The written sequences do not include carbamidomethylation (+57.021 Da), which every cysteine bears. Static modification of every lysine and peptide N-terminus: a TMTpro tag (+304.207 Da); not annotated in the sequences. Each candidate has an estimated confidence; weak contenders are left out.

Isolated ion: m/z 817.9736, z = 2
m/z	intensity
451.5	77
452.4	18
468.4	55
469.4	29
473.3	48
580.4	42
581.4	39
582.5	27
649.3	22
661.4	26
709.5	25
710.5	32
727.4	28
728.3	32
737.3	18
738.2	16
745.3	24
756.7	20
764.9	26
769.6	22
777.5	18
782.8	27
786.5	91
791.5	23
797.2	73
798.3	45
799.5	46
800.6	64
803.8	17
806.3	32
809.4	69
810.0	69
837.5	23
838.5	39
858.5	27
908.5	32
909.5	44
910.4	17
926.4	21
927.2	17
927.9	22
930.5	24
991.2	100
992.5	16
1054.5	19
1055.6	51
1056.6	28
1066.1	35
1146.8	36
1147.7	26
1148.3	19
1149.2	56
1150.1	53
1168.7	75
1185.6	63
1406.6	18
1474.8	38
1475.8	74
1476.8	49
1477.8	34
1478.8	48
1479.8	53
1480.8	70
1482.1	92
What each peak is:
- y1 +K, 451.5
- y2 +E, 580.4
- y3 +F, 727.4
- y5 +QA, 926.4
- y6 +Q, 1054.5
- b1 +Y, 468.4
- b3 +LQ, 709.5
- b4 +Q, 837.5
- b5 +A, 908.5
- b6 +F, 1055.6
- parent-H2O++, 809.4
- y1 13C, 452.4
- b6 13C, 1056.6
Proposed peptide: YLQQAFEK
Est. probability: 99%
Modified residues: only the fixed ones | Monoisotopic mass: 1633.9325 Da | Matched intensity: 19% | Source protein: Zinc finger protein 281 (ZNF281, Q9Y2X9) | Protein positions: 671-678 | Order not shown by the fragments: none

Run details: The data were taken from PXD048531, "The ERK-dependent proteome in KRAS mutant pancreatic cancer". Source species: Homo sapiens. Sample conditions: material: cultured cells; health: pancreatic ductal adenocarcinoma (KRAS mutant); extract: total peptides (global proteome); multiplexed conditions: SCH772984 1 uM vs vehicle (DMSO), 1 h and 24 h; fraction: 16. Cleaved with trypsin. Instrument: Orbitrap Fusion Lumos; fragmentation: CID. MS2 resolution: low (0.5 m/z tolerance).